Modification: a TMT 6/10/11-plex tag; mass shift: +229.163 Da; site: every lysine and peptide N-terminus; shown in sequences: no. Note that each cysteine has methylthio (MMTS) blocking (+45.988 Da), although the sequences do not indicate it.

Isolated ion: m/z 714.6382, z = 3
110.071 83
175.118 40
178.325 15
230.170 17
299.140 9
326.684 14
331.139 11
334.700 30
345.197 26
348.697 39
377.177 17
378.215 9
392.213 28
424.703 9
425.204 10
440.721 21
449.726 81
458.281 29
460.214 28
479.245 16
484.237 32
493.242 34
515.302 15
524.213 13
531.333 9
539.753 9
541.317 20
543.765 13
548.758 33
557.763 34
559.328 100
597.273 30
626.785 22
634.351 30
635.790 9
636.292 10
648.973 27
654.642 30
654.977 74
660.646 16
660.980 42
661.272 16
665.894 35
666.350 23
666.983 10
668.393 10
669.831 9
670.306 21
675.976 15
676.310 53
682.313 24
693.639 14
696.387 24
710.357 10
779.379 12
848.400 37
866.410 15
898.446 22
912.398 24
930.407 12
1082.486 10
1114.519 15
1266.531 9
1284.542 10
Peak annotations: y1 175.118, y3 377.177, y4 524.213, y5 661.272, y5++ 331.139, b1 345.197, b2 458.281, b3 559.328, b4 696.387, b4++ 348.697, b5++ 392.213, b6 898.446, b6++ 449.726, b7++ 493.242, b8 1114.519, b8++ 557.763, y4-CH4SO 460.214, y5-CH4SO 597.273, y5-CH4SO++ 299.140, y6-CH4SO 710.357, y8-H3PO4 930.407, b3-H2O 541.317, b6-H2O++ 440.721, b7-H2O++ 484.237, b8-H2O++ 548.758, b10-H3PO4++ 635.790, a3 531.333, a4 668.393, imm. H 110.071, whole tag 230.170, b10-H3PO4++ isotope 636.292
Candidate peptides: {"DLTHSDSESS(ph)LHM(ox)SDR": "70%", "DLTHSDSES(ph)SLHM(ox)SDR": "25%"}
Organism: Mus musculus

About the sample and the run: Sampled organism(s): Mus musculus. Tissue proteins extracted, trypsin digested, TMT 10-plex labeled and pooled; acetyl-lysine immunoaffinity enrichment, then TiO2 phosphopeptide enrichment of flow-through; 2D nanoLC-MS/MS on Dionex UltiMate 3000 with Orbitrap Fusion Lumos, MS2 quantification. Experimental condition: strain: C57BL/6J; material: quadriceps muscle; extract: TiO2 phosphopeptide enrichment (acetyl-lysine flow-through); sex: female; mixed groups: young, aged, aged + Corylin, pooled reference. Digested with trypsin. MS instrument: Orbitrap Fusion Lumos.